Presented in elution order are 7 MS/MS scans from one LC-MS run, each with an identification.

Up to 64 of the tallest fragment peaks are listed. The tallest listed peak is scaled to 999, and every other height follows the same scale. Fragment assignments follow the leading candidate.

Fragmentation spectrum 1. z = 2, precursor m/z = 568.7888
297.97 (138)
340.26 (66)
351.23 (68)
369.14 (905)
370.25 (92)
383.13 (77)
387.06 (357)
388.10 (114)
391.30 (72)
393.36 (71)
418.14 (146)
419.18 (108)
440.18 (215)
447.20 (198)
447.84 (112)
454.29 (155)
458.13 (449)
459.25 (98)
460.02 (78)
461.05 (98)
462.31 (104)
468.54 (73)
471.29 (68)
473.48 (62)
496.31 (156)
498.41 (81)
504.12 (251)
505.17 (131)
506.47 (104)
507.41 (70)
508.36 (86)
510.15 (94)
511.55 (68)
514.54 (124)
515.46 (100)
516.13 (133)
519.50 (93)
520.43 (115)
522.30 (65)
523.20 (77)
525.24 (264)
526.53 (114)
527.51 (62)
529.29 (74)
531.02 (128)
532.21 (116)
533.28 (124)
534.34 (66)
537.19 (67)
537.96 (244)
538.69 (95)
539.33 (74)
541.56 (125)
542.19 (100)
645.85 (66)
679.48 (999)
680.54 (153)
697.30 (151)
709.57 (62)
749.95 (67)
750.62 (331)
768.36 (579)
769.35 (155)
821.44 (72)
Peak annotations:
mz,ion
369.14,y(3)
679.48,y(7)
340.26,y(7)^2
750.62,y(8)
821.44,y(9)
519.50,y(11)^2
387.06,b(4)
458.13,b(5)
697.30,b(8)
768.36,b(9)
351.23,y(3)-18
297.97,b(3)-18
537.19,b(6)-18
440.18,y(4) or b(5)-18
370.25,y(3)+i
388.10,b(4)+i
459.25,b(5)+i
680.54,y(7)+i
769.35,b(9)+i
Putative peptide: [+42.0106]-GDTAAPAAAPPR
Reliability: almost certain, 99%
PTMs: acetylation on the N-terminus
Theoretical neutral mass: 1135.5622 Da
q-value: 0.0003
Protein match: Cytokinin riboside 5'-monophosphate phosphoribohydrolase (TRAES_3BF076000040CFD_c1, W5CRY0)
Neutral mass: 1135.563 Da

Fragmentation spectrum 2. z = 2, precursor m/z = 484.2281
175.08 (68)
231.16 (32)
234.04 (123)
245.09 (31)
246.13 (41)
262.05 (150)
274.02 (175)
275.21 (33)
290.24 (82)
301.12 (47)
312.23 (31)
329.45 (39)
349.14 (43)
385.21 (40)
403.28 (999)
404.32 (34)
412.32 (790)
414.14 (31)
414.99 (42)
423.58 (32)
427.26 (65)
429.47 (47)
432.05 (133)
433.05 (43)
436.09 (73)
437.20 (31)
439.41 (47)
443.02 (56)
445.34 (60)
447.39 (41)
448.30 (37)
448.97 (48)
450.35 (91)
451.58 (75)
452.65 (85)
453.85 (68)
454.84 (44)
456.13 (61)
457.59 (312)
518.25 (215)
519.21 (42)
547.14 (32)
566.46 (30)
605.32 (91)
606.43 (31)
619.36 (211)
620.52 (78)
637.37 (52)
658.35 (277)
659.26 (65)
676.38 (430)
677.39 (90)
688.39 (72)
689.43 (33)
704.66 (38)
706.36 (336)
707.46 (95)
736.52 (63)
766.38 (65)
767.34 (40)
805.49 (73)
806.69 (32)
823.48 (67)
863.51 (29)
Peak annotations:
mz,ion
175.08,y(1)
290.24,y(2)
403.28,y(3)
518.25,y(4)
619.36,y(5)
676.38,y(6)
823.48,y(7)
412.32,y(7)^2
349.14,b(4)
450.35,b(5)
658.35,y(6)-18
805.49,y(7)-18
404.32,y(3)+i
519.21,y(4)+i
620.52,y(5)+i
677.39,y(6)+i
Putative peptide: GSFGTDLDR
Reliability: almost certain, 99%
PTMs: none
Theoretical neutral mass: 966.4407 Da
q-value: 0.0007
Neutral mass: 966.442 Da

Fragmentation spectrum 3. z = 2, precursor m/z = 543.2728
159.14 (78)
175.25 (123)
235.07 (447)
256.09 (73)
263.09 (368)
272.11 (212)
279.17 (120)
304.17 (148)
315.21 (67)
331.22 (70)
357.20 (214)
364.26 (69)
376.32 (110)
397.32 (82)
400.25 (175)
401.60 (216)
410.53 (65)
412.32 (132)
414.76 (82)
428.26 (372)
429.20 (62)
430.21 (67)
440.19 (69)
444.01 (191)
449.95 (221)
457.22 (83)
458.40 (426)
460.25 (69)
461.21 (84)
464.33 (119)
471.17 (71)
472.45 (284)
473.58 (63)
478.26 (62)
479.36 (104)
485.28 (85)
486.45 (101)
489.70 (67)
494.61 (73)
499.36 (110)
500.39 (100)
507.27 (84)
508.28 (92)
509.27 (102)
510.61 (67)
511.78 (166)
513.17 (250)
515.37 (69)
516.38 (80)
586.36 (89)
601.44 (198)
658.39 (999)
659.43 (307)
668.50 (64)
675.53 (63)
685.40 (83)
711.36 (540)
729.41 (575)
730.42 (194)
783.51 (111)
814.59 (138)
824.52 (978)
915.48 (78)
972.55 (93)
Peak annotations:
mz,ion
175.25,y(1)
272.11,y(2)
472.45,y(4)
601.44,y(5)
658.39,y(6)
729.41,y(7)
915.48,y(8)
458.40,y(8)^2
972.55,y(9)
357.20,b(3)
428.26,b(4)
485.28,b(5)
685.40,b(7)
814.59,b(8)
400.25,a(4)
159.14,imm W
429.20,b(4)+i
473.58,y(4)+i
659.43,y(6)+i
730.42,y(7)+i
Putative peptide: IGWAGEAEPR
Reliability: almost certain, 99%
PTMs: none
Theoretical neutral mass: 1084.5302 Da
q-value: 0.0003
Neutral mass: 1084.531 Da

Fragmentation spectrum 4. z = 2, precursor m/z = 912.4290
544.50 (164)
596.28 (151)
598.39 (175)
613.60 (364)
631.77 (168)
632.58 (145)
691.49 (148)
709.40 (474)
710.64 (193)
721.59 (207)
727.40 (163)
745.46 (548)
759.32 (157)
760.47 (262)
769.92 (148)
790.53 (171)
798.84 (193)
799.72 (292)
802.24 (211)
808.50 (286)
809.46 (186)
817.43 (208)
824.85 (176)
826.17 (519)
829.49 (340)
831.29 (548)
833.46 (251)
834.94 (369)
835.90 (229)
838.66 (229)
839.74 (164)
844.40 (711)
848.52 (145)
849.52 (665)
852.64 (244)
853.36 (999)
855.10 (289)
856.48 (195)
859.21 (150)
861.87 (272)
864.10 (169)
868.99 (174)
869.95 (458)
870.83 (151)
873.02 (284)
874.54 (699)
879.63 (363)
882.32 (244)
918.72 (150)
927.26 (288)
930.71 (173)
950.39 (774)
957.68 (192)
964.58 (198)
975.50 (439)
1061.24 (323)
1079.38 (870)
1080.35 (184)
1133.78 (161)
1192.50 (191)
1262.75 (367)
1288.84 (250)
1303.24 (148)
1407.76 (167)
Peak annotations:
mz,ion
691.49,y(6)
849.52,y(8)
950.39,y(9)
1079.38,y(10)
1192.50,y(11)
1407.76,y(13)
745.46,b(7)
874.54,b(8)
975.50,b(9)
1133.78,b(11)
1262.75,b(12)
727.40,b(7)-18
856.48,b(8)-18
1080.35,y(10)+i
Putative peptide: TTLTSQIETGTEDQQAT
Reliability: highly likely, 90%
PTMs: none
Theoretical neutral mass: 1822.8432 Da
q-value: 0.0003
Protein match: Uncharacterized protein (CAMPLR22A2D_LOCUS4408, A0A9R1JIH6)
Neutral mass: 1822.843 Da

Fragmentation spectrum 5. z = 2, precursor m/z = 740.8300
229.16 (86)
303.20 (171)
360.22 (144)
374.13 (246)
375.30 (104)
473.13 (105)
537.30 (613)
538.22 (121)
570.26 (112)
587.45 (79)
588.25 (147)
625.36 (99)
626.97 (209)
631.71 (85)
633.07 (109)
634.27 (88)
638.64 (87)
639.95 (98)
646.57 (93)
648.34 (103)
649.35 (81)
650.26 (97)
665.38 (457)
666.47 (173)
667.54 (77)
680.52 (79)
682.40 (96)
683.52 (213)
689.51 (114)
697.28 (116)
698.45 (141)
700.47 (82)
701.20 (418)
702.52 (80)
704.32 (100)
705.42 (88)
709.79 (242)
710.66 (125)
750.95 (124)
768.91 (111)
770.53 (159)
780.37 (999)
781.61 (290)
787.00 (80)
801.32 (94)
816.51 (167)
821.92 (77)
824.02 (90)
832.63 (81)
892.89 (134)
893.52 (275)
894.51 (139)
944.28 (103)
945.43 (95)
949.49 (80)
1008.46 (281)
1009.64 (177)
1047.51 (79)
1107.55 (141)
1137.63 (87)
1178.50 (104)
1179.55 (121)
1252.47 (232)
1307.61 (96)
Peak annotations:
mz,ion
303.20,y(2)
374.13,y(3)
537.30,y(4)
665.38,y(5)
780.37,y(6)
893.52,y(7)
1008.46,y(8)
1137.63,y(9)
1252.47,y(10)
626.97,y(10)^2
683.52,y(11)^2
229.16,b(2)
473.13,b(4)
588.25,b(5)
701.20,b(6)
944.28,b(8)
1107.55,b(9)
1178.50,b(10)
648.34,y(5)-17
570.26,b(5)-18
538.22,y(4)+i
666.47,y(5)+i
894.51,y(7)+i
1009.64,y(8)+i
Putative peptide: DIDEDLDQYAQR
Reliability: almost certain, 99%
PTMs: none
Theoretical neutral mass: 1479.6478 Da
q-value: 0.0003
Protein match: SUMO-activating enzyme subunit (CFC21_022684, A0A9R1ED02)
Neutral mass: 1479.645 Da

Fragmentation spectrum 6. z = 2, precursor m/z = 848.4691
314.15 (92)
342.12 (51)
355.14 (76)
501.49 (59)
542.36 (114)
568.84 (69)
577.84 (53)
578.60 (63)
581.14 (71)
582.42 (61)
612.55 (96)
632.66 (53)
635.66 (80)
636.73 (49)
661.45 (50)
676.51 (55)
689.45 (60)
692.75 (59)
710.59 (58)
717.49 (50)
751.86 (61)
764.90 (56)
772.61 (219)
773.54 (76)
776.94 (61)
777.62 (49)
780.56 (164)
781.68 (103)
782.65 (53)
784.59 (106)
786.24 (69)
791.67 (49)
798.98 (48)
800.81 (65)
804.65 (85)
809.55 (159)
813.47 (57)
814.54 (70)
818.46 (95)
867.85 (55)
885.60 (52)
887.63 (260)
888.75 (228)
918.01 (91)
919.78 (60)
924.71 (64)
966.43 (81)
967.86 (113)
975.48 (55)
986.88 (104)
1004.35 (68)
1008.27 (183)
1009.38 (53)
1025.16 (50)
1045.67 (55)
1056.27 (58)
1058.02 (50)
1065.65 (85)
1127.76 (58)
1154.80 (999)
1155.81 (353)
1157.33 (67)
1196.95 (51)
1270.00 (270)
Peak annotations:
mz,ion
501.49,y(4)
772.61,y(7)
887.63,y(8)
986.88,y(9)
1154.80,y(11)
1270.00,y(12)
635.66,y(12)^2
314.15,b(3)
542.36,b(5)
710.59,b(7)
809.55,b(8)
924.71,b(9)
791.67,b(8)-18
1065.65,b(11)-17
773.54,y(7)+i
1155.81,y(11)+i
Putative peptide: AELLDPAVDGTLNVLR
Reliability: almost certain, 99%
PTMs: none
Theoretical neutral mass: 1694.9203 Da
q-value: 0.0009
Protein match: NAD-dependent epimerase/dehydratase domain-containing protein (LOC123087590, A0A3B6I2T7)
Neutral mass: 1694.924 Da

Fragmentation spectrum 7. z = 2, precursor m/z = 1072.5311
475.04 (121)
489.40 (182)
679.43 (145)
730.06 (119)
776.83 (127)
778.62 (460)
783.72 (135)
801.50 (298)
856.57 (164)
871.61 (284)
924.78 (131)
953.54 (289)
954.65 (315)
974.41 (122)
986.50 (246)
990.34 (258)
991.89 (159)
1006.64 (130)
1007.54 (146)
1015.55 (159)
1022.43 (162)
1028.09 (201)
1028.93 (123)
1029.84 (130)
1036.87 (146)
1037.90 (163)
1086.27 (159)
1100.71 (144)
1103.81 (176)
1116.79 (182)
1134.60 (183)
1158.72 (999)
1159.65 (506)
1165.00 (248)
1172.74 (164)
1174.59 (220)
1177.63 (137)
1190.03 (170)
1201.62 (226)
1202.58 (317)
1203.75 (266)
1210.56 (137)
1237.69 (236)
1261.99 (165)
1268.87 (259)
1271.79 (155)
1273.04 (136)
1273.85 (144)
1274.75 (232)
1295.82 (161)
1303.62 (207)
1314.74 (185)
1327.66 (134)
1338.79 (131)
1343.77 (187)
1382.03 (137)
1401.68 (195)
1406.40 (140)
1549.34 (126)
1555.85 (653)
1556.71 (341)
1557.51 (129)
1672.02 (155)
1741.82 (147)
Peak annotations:
mz,ion
801.50,y(7)
1158.72,y(10)
1273.85,y(11)
730.06,y(13)^2
1555.85,y(14)
778.62,y(14)^2
986.50,b(10)
1343.77,b(13)
1202.58,a(12)
871.61,b(9) or y(16)^2
1741.82,b(17) or y(16)
1159.65,y(10)+i
1556.71,y(14)+i
Putative peptide: SEDAADPNADPFITLIADIR
Reliability: highly likely, 90%
PTMs: none
Theoretical neutral mass: 2143.0433 Da
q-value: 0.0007
Neutral mass: 2143.048 Da

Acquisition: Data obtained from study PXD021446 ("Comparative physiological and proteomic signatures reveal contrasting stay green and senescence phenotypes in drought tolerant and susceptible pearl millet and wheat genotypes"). Species in the dataset: Triticum aestivum and [Pennisetum] glaucum subsp. monodii. Comparative physiological and proteomic study of drought stress responses in drought-tolerant and susceptible genotypes of pearl millet (843-22B, ICTP8203) and wheat (White Fife, TRI 5630). Roots, leaves and seeds were collected from well-watered control and drought-stressed plants with four biological replicates per condition to define stay-green and senescence proteome signatures. SDS/phenol protein extraction, SDS-PAGE pre-fractionation, in-gel trypsin digestion; 1 µg peptides on EASY-Spray C18 50 cm column, 90 min gradient, nESI-MS/MS on LTQ Orbitrap Elite, top-20 CID data-dependent acquisition; NSAF label-free quantification. Experimental condition: extract: total protein, SDS-PAGE pre-fractionated, in-gel tryptic digest. Proteolysis was carried out with trypsin. Instrument: LTQ Orbitrap Elite (fragmentation by CID). Fragment masses are of low resolution, good to about 0.5 m/z.